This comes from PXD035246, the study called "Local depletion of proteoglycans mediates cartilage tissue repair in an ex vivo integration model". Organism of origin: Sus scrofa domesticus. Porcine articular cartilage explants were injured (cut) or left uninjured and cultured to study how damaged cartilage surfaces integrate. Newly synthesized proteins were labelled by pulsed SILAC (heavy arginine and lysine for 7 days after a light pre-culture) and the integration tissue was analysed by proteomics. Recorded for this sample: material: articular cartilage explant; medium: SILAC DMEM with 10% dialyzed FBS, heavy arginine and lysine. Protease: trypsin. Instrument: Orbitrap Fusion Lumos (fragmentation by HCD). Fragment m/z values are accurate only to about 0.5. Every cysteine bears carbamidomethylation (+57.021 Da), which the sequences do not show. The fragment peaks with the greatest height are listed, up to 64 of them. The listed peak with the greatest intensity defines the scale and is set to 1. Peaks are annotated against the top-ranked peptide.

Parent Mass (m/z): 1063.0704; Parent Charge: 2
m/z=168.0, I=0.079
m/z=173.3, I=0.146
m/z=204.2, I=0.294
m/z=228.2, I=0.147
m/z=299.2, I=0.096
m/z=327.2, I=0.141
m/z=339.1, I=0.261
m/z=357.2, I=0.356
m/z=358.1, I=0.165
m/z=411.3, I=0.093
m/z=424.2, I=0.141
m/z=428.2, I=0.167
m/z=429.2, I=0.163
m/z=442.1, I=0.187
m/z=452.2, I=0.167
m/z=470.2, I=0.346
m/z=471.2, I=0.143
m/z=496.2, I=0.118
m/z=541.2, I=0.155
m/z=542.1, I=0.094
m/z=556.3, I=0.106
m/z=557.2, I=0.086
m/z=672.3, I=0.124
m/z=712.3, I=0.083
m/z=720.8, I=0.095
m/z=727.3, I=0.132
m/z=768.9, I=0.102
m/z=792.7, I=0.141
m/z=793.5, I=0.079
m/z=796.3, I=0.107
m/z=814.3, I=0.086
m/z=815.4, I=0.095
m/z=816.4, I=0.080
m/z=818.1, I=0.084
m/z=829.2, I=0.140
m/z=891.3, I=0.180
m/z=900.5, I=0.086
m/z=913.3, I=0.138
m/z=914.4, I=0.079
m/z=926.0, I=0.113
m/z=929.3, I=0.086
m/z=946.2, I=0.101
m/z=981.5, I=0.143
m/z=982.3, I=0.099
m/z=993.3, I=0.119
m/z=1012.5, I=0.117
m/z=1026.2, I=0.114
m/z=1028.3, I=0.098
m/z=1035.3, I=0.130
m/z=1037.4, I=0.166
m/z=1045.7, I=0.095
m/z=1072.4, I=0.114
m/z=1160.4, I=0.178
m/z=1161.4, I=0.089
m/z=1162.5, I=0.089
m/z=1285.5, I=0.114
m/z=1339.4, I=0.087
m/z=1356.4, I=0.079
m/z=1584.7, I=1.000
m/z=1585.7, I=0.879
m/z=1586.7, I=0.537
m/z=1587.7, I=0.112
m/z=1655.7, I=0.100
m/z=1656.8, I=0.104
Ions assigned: 327.2 -> y3+ +ATK[Label:13C(6)15N(2)], 727.3 -> y7+, 814.3 -> y8+ +S, 1012.5 -> y10+ +VV, 556.3 -> y11++ +V, 1584.7 -> y16+, 357.2 -> b3+ +EIN, 470.2 -> b4+ +L, 541.2 -> b5+ +A, 796.3 -> y8-H2O+, 339.1 -> b3-H2O+, 452.2 -> b4-H2O+, 471.2 -> b4+ iso1, 1585.7 -> y16+ iso1
Match: EINLAPDSSSVVVSGLMVATK[Label:13C(6)15N(2)] (prob. 0.99)
Molecular formula: C85[13C]6H157N21[15N]2O32S
Theoretical neutral mass: 2124.1228 Da
Error: +1.6 ppm
Matched intensity: 39%
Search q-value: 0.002
Measured neutral mass: 2124.126 Da
Order taken from the database: E1-N3, P6-S10, G15-V18, A19-K21